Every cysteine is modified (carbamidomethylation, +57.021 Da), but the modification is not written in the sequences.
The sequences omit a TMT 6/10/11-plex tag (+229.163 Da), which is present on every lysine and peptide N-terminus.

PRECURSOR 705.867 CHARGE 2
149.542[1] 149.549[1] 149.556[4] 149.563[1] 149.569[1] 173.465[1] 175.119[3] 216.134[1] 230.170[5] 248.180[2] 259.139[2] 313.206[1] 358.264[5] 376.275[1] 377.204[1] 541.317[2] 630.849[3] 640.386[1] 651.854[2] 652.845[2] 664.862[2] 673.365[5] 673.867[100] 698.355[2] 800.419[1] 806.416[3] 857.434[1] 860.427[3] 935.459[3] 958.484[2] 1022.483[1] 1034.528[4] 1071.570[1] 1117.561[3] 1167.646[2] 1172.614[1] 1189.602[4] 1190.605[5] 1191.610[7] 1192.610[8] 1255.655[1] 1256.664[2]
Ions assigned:
175.119 → y1 +R
806.416 → y7
935.459 → y8 +E
1034.528 → y9 +V
377.204 → b1 +M(ox)
1022.483 → b7
259.139 → y2-NH3
541.317 → b3-CH4SO
640.386 → b4-CH4SO
800.419 → b5-CH4SO
857.434 → b6-CH4SO
958.484 → b7-CH4SO
1071.570 → b8-CH4SO
1117.561 → b8-H2O
1172.614 → b9-CH4SO
673.867 → prec-CH4SO^2
230.170 → cleaved tag
Plausible peptides:
- M(ox)VEVCGTITR: 90%
Mods: oxidation on M1
Elemental formula: C55[13C]4H104N15[15N]O19S2
Monoisotopic mass: 1409.7210 Da
Explained intensity: 67%
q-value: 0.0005
Taxon: Chaetomium thermophilum
Measured neutral mass: 1409.719 Da

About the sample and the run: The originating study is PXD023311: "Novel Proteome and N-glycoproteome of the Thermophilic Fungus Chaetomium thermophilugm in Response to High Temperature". The sample is from Thermochaetoides thermophila. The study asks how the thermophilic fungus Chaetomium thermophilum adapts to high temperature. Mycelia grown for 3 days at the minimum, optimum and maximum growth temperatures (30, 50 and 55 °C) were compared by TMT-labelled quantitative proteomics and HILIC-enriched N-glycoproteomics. Sample details: strain: CGMCC 3.17990; material: mycelium; medium: CCM medium; time: 3 days growth; temperature: 30, 50 and 55 °C mixed in one TMT set; fraction: 2. Protein cleavage by trypsin. The fragmentation method was HCD, and the measurements were made on Q Exactive Plus.